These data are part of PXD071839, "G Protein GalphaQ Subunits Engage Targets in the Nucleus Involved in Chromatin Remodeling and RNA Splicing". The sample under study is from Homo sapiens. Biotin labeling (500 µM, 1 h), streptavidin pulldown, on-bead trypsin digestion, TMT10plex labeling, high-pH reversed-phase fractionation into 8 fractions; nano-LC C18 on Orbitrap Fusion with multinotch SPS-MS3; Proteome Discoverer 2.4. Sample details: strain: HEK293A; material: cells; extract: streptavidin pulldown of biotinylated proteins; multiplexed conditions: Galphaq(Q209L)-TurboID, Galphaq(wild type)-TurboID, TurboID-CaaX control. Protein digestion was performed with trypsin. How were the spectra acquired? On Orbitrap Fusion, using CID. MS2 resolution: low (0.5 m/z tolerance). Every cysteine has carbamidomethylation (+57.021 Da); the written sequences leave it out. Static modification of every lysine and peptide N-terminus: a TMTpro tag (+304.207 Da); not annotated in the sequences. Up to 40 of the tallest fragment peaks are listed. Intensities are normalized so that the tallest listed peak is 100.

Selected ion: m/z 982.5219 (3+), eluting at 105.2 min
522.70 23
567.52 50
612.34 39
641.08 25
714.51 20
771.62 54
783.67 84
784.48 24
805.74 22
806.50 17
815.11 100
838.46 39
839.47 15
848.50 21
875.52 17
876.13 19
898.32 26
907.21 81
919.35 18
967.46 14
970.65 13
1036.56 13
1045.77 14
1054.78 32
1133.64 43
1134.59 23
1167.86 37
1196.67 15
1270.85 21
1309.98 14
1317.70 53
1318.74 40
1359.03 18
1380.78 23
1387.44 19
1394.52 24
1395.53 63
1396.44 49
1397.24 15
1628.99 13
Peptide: KTLEAEFNSPSPPTPEPGEGPR
P(correct): 90%
Competing matches: none
Precursor mass error: +0.4 ppm | Bonds covered: 8 of 21 | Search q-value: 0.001 | From protein: Shootin-1 (SHTN1, A0MZ66) | Position in protein: 524-545 | Taxon: Homo sapiens | Residues the ladder does not order: K1-E6, P10-S11, P13-T14, P15-E16, P17-R22
Peak labels: y6 at 612.34, y8 +PE at 838.46, y10 +PT at 1036.56, y11 +P at 1133.64, y11++ at 567.52, y13 +PS at 1317.70, b6++ at 641.08, b7++ +F at 714.51, b8++ +N at 771.62, b9 +S at 1628.99, b9++ at 815.11, b11++ +PS at 907.21, b16++ at 1167.86, y17++ or b11-H2O++ at 898.32, b14-H2O++ or y20-H2O++ at 1045.77, b14++ or y20++ at 1054.78, y8 M+1 at 839.47, y11 M+1 at 1134.59, y13 M+1 at 1318.74